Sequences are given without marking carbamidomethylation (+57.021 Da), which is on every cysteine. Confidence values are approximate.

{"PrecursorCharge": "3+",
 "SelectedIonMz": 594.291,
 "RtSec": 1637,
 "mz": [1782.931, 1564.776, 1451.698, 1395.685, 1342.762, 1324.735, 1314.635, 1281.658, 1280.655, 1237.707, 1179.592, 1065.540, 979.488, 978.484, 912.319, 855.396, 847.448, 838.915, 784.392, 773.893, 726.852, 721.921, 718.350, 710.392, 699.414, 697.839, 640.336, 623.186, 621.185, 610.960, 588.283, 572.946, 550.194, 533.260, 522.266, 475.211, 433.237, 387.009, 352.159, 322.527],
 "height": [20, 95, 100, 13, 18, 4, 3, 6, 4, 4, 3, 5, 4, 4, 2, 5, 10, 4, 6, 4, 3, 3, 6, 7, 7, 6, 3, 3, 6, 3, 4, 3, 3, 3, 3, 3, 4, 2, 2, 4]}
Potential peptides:
1. SQ(+0.98)LGDTLSMHYTGTLR (more likely than not)
2. SQLGDTLSMHYTGTLR with an M+1 precursor (less likely)
Deamidation and a 13C precursor both add about 1 Da.
Ions assigned for the first candidate:
522.266 → y14^3
533.260 → y9^2
588.283 → parent-H2O^3
640.336 → y11^2
697.839 → y12^2
710.392 → y6
773.893 → y14-H2O^2
838.915 → y15-NH3^2
847.448 → y7
978.484 → y8
979.488 → y8 13C
1451.698 → y13
1564.776 → y14

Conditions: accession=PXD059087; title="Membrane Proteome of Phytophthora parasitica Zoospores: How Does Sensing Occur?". Biological source: Phytophthora nicotianae. Experimental condition: material: zoospore flagella membrane fraction; time: zoospore stage; medium: V8 liquid medium, then 2% water agar for 7 days, zoospores released in water; extract: membrane-enriched (Mem-PER), SDS-PAGE gel band in-gel tryptic digest. Enzymatic digestion was performed using trypsin. The instrument in this experiment was timsTOF Pro.